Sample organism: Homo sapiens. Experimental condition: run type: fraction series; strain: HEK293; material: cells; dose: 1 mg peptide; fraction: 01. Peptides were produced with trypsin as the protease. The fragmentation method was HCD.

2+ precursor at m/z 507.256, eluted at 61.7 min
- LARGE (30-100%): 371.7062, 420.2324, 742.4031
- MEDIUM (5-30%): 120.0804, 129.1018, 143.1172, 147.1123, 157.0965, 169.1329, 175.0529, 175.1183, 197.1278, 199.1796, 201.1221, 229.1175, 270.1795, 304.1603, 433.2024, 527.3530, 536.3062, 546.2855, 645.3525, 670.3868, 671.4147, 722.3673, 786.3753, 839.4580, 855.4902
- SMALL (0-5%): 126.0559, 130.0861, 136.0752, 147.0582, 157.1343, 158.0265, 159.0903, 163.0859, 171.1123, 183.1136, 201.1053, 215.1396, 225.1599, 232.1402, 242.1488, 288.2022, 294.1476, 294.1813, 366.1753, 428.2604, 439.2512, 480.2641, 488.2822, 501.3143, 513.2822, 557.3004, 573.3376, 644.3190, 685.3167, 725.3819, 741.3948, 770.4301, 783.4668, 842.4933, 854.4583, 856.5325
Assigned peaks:
y1 175.1183
y2 304.1603
y3 433.2024
y4 546.2855
y5 645.3525
y6 742.4031
y6²⁺ 371.7062
y7 839.4580
y7²⁺ 420.2324
b1 175.0529
y6-NH3 725.3819
a1 147.0582
internal PV-CO 169.1329
internal PV 197.1278
internal PPV 294.1813
internal PVLE 439.2512
internal PPVLE 536.3062
Proposed sequence: (+43.01)-MPPVLEER
Probability correct: 0.99
Lower-ranked matches: none
Molecular formula: C43H72N12O14S
Calculated monoisotopic mass: 1012.5012 Da
Share of listed intensity explained: 62%
Bond coverage: 7 of 7
From protein: Small ribosomal subunit protein mS22 (MRPS22, P82650)
Taxon: Homo sapiens
Order not shown by the fragments: none